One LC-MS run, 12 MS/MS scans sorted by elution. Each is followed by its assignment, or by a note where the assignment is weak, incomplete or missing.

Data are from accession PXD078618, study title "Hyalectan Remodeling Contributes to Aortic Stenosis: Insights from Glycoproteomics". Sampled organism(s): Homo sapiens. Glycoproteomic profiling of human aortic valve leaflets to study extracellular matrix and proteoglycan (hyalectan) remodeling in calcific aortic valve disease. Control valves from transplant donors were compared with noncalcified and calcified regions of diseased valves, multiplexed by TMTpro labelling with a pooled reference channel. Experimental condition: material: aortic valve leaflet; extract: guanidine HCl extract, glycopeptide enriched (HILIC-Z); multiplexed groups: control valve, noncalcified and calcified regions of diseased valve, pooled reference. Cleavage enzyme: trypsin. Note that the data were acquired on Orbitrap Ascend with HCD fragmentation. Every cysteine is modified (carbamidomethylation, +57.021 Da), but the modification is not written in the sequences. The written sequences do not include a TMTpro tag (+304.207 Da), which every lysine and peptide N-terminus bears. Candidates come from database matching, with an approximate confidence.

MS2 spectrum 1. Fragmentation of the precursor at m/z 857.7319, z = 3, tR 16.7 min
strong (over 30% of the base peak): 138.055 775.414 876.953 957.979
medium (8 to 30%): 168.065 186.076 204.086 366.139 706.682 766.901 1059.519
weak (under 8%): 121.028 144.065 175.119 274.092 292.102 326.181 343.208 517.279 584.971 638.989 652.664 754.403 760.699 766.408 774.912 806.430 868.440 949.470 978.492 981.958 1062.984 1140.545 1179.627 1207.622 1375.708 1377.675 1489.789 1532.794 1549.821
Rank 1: unassigned

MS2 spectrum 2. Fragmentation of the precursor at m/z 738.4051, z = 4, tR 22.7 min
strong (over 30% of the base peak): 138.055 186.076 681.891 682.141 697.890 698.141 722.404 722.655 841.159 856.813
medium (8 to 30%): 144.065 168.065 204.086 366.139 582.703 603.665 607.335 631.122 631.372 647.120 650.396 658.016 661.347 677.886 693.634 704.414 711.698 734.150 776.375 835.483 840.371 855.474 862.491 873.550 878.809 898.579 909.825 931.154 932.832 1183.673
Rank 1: not identified

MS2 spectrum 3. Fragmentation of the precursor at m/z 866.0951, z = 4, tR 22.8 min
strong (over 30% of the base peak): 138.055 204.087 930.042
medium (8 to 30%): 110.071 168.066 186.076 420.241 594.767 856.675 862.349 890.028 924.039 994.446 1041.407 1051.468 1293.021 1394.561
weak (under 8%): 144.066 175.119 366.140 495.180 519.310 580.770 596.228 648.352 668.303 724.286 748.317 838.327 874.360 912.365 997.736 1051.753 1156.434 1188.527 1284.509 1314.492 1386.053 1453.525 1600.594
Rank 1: DVECGEGHFCHDNQTCCR plus an N-glycan near 876 Da; its composition is open (confidence 90%)
Ions assigned: {"110.071": "imm H", "138.055": "ox HexNAc fragment", "144.066": "ox HexNAc fragment", "168.066": "ox HexNAc-2H2O", "175.119": "y1", "186.076": "ox HexNAc-H2O", "204.087": "ox HexNAc", "366.140": "ox HexHexNAc", "420.241": "b1", "495.180": "y3", "519.310": "b2", "594.767": "b8++", "596.228": "y4", "648.352": "b3", "668.303": "b9++", "724.286": "y5", "748.317": "b10++", "838.327": "y6", "862.349": "Y0+++", "874.360": "b12++", "930.042": "Y1+++", "994.446": "b6", "997.736": "Y2+++", "1051.468": "b7", "1051.753": "Y3+++", "1188.527": "b8", "1293.021": "Y0++", "1394.561": "Y1++"}

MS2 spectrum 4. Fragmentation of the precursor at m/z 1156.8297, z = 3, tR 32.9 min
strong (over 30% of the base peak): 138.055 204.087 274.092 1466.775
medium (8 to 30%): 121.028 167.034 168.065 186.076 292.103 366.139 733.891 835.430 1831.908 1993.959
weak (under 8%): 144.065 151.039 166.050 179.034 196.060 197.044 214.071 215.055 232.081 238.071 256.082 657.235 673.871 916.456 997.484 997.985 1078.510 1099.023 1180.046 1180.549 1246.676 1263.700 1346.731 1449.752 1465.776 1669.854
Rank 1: none found

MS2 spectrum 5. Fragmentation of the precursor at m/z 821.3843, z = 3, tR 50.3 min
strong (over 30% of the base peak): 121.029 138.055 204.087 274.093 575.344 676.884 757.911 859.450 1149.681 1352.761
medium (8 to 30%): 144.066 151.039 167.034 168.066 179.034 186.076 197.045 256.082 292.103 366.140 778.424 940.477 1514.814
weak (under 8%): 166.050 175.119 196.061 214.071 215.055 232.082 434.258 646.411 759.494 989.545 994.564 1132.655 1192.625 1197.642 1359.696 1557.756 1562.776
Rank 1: EIVIS[+1312.4552]ER (confidence 90%)
Ions assigned: {"138.055": "ox HexNAc fragment", "144.066": "ox HexNAc fragment", "168.066": "ox HexNAc-2H2O", "175.119": "y1", "186.076": "ox HexNAc-H2O", "204.087": "ox HexNAc", "274.093": "ox NeuAc-H2O", "292.103": "ox NeuAc", "366.140": "ox HexHexNAc", "434.258": "b1", "575.344": "Y0++", "646.411": "b3", "676.884": "Y1++", "759.494": "b4", "1149.681": "Y0", "1352.761": "Y1"}

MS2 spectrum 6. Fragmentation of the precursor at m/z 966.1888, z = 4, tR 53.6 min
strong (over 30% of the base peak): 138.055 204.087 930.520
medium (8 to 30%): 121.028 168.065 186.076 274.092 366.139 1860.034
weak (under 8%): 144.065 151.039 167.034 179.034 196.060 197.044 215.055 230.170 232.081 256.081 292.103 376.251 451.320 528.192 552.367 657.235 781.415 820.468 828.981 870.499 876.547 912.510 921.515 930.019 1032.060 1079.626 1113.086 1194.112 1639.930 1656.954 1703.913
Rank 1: AFGSNPN[+2204.7724]LTK (confidence 90%)
Ions assigned: {"138.055": "ox HexNAc fragment", "144.065": "ox HexNAc fragment", "168.065": "ox HexNAc-2H2O", "186.076": "ox HexNAc-H2O", "204.087": "ox HexNAc", "274.092": "ox NeuAc-H2O", "292.103": "ox NeuAc", "366.139": "ox HexHexNAc", "376.251": "b1", "451.320": "y1", "528.192": "ox Hex2HexNAc", "552.367": "y2", "657.235": "ox HexHexNAcNeuAc", "781.415": "b5", "828.981": "Y0++", "876.547": "y5", "930.520": "Y1++", "1032.060": "Y2++", "1113.086": "Y3++", "1194.112": "Y4++", "1656.954": "Y0", "1860.034": "Y1"}

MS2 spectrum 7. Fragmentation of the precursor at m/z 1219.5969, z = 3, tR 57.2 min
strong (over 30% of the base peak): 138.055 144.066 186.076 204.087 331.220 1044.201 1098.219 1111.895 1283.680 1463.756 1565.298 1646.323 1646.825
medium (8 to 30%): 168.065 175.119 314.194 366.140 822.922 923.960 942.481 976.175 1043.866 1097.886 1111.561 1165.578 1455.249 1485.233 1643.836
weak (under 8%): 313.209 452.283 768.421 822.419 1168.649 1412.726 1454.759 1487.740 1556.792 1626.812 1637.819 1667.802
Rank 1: no confident match

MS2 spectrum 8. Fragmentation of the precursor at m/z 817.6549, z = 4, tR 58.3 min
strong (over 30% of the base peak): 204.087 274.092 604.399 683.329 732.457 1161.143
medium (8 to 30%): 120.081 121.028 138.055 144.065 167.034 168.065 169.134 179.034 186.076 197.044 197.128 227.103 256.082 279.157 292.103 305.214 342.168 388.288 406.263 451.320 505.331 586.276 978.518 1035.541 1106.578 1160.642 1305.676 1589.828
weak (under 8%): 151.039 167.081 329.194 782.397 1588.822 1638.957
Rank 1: TVVQPSVGAAAGPVVPPCPGR plus O-linked sugar of composition HexNAc1Hex1NeuAc2 (+947.323 Da), site not determined (confidence 90%)
Ions assigned: {"138.055": "ox HexNAc fragment", "144.065": "ox HexNAc fragment", "168.065": "ox HexNAc-2H2O", "169.134": "internal-PV-CO", "186.076": "ox HexNAc-H2O", "197.128": "internal-PV", "204.087": "ox HexNAc", "274.092": "ox NeuAc-H2O", "292.103": "ox NeuAc", "305.214": "tag ion", "329.194": "y3", "342.168": "y6++", "406.263": "b1", "505.331": "b2", "586.276": "y5", "604.399": "b3", "683.329": "y6", "732.457": "b4", "782.397": "y7", "978.518": "y9", "1035.541": "y10", "1106.578": "y11", "1160.642": "Y0++", "1305.676": "y14", "1588.822": "y17"}

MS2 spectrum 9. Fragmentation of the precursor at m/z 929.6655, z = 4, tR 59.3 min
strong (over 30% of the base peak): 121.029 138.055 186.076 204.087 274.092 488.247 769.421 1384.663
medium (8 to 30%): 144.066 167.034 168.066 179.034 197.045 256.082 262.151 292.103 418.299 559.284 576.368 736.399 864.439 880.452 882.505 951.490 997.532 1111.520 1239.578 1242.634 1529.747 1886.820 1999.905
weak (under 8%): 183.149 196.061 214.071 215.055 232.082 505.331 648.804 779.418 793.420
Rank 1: LSACGSACQGTEGSTDLPLAPESR with O-linked sugar of composition HexNAc1Hex1NeuAc2 (+947.323 Da) (unlocalised) (confidence 90%)
Ions assigned: {"138.055": "ox HexNAc fragment", "144.066": "ox HexNAc fragment", "168.066": "ox HexNAc-2H2O", "186.076": "ox HexNAc-H2O", "204.087": "ox HexNAc", "262.151": "y2", "274.092": "ox NeuAc-H2O", "292.103": "ox NeuAc", "418.299": "b1", "488.247": "y4", "505.331": "b2", "559.284": "y5", "576.368": "b3", "736.399": "b4", "769.421": "y7", "793.420": "b5", "880.452": "b6", "882.505": "y8", "951.490": "b7", "997.532": "y9", "1111.520": "b8", "1239.578": "b9", "1242.634": "y12", "1384.663": "Y0++", "1529.747": "y15", "1886.820": "b16", "1999.905": "b17"}

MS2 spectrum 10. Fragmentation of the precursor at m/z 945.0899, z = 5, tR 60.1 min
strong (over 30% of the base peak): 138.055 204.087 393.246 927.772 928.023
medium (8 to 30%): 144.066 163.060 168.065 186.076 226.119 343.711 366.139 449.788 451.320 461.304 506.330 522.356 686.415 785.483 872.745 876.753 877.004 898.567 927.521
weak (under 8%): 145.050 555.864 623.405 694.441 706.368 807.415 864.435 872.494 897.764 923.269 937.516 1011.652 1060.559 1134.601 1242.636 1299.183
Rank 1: GVPQVLIVITDGESHDADKLN[+1216.4229]ATAK via the M+1 peak (confidence 90%)
Ions assigned: {"138.055": "ox HexNAc fragment", "144.066": "ox HexNAc fragment", "168.065": "ox HexNAc-2H2O", "186.076": "ox HexNAc-H2O", "204.087": "ox HexNAc", "226.119": "internal-PQ", "366.139": "ox HexHexNAc", "451.320": "y1", "461.304": "b2", "522.356": "y2", "623.405": "y3", "686.415": "b4", "694.441": "y4", "785.483": "b5", "876.753": "Y0++++", "877.004": "Y0++++ isotope", "898.567": "b6", "927.521": "Y1++++", "927.772": "Y1++++ isotope", "928.023": "Y1++++ 2nd isotope", "937.516": "b21+++", "1011.652": "b7"}

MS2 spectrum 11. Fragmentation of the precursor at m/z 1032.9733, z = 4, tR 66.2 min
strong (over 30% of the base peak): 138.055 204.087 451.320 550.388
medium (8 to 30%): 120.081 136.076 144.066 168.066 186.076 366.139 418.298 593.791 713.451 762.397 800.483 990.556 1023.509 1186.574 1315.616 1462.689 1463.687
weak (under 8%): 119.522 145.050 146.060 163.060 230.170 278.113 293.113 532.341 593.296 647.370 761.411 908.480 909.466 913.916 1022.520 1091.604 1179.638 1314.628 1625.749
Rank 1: no confident match

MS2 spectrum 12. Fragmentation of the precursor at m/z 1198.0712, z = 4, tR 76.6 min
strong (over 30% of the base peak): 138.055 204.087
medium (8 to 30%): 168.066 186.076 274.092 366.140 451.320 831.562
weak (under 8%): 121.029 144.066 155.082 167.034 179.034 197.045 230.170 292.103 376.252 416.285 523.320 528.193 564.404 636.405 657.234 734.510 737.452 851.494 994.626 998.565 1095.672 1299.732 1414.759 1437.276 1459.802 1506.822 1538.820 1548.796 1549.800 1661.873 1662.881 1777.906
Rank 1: unidentified